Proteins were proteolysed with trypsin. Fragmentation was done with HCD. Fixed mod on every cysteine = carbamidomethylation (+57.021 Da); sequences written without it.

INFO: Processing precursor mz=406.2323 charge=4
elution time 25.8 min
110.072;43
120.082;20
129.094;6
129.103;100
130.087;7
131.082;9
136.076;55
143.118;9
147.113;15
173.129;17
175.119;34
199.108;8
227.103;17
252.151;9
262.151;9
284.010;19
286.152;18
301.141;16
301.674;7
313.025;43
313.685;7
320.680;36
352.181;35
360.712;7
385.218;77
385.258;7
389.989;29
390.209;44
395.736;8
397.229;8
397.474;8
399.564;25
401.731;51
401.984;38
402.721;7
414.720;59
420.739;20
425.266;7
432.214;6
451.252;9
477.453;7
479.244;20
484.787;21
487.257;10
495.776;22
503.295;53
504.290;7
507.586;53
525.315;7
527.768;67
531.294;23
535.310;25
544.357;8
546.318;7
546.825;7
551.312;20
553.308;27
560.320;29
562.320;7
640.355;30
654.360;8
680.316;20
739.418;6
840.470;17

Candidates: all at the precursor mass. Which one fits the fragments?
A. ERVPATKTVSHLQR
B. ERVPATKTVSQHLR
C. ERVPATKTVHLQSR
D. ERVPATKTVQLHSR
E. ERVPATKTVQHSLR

C, namely ERVPATKTVHLQSR. Matching the b and y ions to the spectrum gives 12 for A, 13 for B, 17 for C, 13 for D and 12 for E.

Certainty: 0.99
Peak assignments: 110.072 is immonium H, 175.119 is y1, 252.151 is y4 2+, 262.151 is y2, 286.152 is b2, 320.680 is y5 2+, 385.218 is b3, 390.209 is y3, 401.731 is parent-H2O 4+, 401.984 is parent-H2O 4+ isotope, 420.739 is y7 2+, 484.787 is y8 2+, 503.295 is y4, 525.315 is a5, 535.310 is y9 2+, 551.312 is b10-H2O 2+, 553.308 is b5, 560.320 is b10 2+, 562.320 is y10-NH3 2+, 640.355 is y5, 654.360 is b6, 739.418 is y6, 840.470 is y7